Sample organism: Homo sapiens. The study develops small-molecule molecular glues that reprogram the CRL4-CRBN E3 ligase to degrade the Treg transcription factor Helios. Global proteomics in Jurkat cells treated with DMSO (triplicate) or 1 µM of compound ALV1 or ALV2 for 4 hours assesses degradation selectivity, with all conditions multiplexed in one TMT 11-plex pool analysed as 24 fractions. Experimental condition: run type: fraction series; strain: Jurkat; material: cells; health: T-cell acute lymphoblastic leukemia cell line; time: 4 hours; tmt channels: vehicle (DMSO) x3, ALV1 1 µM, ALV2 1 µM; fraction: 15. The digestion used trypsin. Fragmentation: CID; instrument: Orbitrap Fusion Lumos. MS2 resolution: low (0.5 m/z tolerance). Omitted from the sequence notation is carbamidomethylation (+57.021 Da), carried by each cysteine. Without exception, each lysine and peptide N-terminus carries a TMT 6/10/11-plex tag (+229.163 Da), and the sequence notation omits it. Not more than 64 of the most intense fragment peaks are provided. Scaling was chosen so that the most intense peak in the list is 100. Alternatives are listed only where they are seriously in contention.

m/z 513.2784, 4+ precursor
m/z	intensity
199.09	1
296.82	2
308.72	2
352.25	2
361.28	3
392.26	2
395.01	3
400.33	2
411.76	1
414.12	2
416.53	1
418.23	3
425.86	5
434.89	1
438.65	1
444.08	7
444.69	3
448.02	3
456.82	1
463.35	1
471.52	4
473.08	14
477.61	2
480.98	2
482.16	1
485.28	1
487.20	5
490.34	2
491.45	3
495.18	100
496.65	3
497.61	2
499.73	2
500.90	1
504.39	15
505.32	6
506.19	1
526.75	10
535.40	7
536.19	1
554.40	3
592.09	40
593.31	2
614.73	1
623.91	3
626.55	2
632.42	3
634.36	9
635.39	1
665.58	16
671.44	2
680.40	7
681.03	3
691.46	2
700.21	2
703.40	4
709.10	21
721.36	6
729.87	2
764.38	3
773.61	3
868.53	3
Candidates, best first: {"STSESFIQHIVSLVHH": "99%"}
Elemental formula: C89[13C]4H145N24[15N]O27 | Calculated mass: 2049.0846 Da | Share of listed intensity explained: 42% | Cleavages seen: 10 of 15 | Neutral mass: 2049.084 Da | Cleavage: one end was not made by the enzyme
Matched peaks: 296.82 y5++, 392.26 y3+, 418.23 b2+, 471.52 y8++, 473.08 y12+++, 526.75 y9-NH3++ or y9-H2O++, 535.40 y9++, 592.09 y10++, 623.91 b9++, 634.36 b4+, 635.39 b4+ M+1, 665.58 y11++, 680.40 b10++, 691.46 y6+, 703.40 b5-H2O+, 709.10 y12++, 721.36 b5+, 868.53 b6+